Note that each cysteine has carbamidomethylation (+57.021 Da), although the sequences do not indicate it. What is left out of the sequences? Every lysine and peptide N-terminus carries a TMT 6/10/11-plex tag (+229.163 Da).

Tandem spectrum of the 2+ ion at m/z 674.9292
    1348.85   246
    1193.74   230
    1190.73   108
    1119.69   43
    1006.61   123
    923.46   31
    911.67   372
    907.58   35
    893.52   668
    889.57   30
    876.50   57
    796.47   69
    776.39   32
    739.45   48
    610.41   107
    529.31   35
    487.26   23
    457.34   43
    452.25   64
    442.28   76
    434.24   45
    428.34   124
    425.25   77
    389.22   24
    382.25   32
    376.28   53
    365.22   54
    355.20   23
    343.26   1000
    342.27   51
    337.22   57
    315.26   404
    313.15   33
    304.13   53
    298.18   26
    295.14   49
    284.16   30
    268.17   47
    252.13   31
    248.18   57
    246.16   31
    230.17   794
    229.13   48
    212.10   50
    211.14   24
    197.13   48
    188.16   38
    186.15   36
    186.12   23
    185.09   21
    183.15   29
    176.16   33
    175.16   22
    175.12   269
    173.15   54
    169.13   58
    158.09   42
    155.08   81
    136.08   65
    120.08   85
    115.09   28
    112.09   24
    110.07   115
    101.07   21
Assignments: {"imm R-NH3": 112.09, "internal PG": 155.08, "y_1-NH3": 158.09, "internal PV-CO": 169.13, "y_1": 175.12, "internal IP-CO": 183.15, "internal SP": 185.09, "internal PV": 197.13, "internal IP": 211.14, "y_2-NH3": 229.13, "tag ion": 230.17, "y_2": 246.16, "internal PGP": 252.13, "internal IPG": 268.17, "internal SPV": 284.16, "internal PLS": 298.18, "a_1": 315.26, "b_1": 343.26, "internal GPLS": 355.20, "internal IPGP": 365.22, "y_4-NH3": 425.25, "a_2": 428.34, "y_4": 442.28, "internal PGPLS": 452.25, "y_5": 529.31, "b_4": 610.41, "y_7": 739.45, "y_8": 796.47, "y_9-NH3": 876.50, "b_7-H2O": 889.57, "y_9": 893.52, "b_7": 907.58, "y_10": 1006.61, "p": 1348.85}
Plausible peptides:
#1 LIPGPLSPVAR, probability 0.99
Chemical formula: C60[13C]4H110N15[15N]O15
Mass error: -0.2 ppm
Intensity explained: 72%
Bonds covered: 8 of 10
Species: Homo sapiens
Measured neutral mass: 1347.844 Da
Order not shown by the fragments: P5-L6, P8-V9

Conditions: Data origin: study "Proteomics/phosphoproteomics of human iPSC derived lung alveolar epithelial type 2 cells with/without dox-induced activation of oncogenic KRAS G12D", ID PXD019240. In terms of species, the sample is from Homo sapiens. The sample: strain: iPSC line with NKX2-1 GFP and SFTPC tdTomato reporters; material: iPSC-derived alveolar epithelial type 2 cells; genotype: doxycycline-inducible KRAS G12D in AAVS1; extract: whole proteome; tmt mix: doxycycline vs vehicle. The proteins underwent trypsin digestion. These spectra were measured on Q Exactive HF-X. Note that fragments of known charge are reported as if singly charged.